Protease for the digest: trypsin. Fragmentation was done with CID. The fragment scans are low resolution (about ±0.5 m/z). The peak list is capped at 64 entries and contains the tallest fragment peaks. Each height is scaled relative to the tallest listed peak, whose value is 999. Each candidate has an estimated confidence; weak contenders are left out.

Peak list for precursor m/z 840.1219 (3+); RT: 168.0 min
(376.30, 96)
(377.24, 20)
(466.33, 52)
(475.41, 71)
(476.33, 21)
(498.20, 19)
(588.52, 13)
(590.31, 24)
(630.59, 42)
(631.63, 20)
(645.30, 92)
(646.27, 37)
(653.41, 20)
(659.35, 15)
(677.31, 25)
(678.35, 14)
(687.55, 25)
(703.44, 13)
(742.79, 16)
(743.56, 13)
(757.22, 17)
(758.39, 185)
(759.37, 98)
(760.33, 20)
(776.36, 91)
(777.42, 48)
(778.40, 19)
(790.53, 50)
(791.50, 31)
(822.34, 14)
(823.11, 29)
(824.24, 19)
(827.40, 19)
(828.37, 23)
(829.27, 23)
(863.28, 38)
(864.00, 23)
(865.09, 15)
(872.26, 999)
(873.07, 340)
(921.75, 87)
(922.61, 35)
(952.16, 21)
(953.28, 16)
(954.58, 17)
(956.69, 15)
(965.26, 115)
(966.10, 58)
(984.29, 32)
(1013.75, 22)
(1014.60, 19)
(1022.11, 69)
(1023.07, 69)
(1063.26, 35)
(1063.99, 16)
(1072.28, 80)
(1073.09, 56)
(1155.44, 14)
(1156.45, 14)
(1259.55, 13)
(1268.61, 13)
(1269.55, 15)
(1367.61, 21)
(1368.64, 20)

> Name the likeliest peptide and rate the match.
DDVFLSVPC[+57.0215]ILGQNGISDLVK[+229.1629] (99%)

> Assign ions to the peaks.
376.30 [y1] | 377.24 [y1 isotope] | 475.41 [y2] | 476.33 [y2 isotope] | 590.31 [b5] | 677.31 [b6] | 678.35 [b6 isotope] | 758.39 [b7-H2O] | 759.37 [b7-H2O isotope] | 776.36 [b7] | 777.42 [b7 isotope] | 790.53 [y5] | 791.50 [y5 isotope] | 872.26 [y14^2+] | 921.75 [y15^2+] | 965.26 [y16^2+] | 1072.28 [b20^2+]

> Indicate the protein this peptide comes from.
L-lactate dehydrogenase A chain (LDHA, P00338), residues 285 to 305.

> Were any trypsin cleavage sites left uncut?
Count: 0.